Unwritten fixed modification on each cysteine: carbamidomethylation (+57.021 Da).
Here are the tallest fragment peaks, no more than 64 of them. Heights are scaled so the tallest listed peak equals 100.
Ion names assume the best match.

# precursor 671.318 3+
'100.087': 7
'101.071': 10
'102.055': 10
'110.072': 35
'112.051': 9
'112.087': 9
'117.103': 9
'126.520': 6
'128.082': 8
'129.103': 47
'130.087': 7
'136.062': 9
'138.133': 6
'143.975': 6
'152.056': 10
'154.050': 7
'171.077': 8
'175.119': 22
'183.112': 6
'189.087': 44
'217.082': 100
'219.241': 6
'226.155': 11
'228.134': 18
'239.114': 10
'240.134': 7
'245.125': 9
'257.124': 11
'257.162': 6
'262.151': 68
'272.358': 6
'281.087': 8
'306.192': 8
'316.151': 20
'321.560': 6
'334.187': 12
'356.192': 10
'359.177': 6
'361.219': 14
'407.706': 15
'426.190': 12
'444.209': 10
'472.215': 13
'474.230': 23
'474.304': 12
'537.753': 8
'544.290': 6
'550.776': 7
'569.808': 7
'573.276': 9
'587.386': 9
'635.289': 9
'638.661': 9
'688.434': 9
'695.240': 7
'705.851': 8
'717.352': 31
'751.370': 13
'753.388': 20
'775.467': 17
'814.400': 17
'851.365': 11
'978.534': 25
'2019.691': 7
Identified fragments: none made
Match: no confident match
Precursor neutral mass: 2010.932 Da

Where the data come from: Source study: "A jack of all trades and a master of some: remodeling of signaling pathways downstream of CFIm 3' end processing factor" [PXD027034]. The sample derives from Homo sapiens. Conditions of this sample: material: cultured cells (cell line). Mass spectrometer: Q Exactive HF.